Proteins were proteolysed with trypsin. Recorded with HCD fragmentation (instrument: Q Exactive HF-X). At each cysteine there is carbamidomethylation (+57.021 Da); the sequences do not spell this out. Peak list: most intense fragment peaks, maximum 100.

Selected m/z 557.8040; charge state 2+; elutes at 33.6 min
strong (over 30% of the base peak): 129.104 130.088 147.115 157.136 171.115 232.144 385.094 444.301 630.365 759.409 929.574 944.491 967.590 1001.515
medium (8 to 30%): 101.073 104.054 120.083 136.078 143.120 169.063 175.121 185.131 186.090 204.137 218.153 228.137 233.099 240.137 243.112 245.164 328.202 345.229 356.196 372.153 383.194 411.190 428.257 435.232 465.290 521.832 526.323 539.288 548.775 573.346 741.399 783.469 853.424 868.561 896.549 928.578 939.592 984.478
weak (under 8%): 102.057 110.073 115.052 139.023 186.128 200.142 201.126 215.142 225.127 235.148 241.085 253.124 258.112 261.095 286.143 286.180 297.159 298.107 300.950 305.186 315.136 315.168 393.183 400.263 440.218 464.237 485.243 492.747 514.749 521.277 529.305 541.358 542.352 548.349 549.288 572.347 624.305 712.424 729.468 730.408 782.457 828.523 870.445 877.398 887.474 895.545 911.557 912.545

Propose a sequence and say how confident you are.
IGGQEGEVIGR (0.99)

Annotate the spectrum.
101.073 = Imm-Q; 102.057 = Imm-E; 143.120 = a(2); 171.115 = b(2); 175.121 = y(1); 200.142 = a(3); 228.137 = b(3); 232.144 = y(2); 243.112 = GGQ internal; 286.143 = GEV internal; 315.136 = GQE internal; 328.202 = y(3)-NH3; 345.229 = y(3); 356.196 = b(4); 435.232 = y(8)-H2O(2+); 444.301 = y(4); 464.237 = y(9)-NH3(2+); 485.243 = b(5); 492.747 = y(10)-NH3(2+); 549.288 = precursor-NH3(2+); 573.346 = y(5); 630.365 = y(6); 741.399 = y(7)-H2O; 759.409 = y(7); 870.445 = y(8)-NH3; 887.474 = y(8); 944.491 = y(9); 1001.515 = y(10)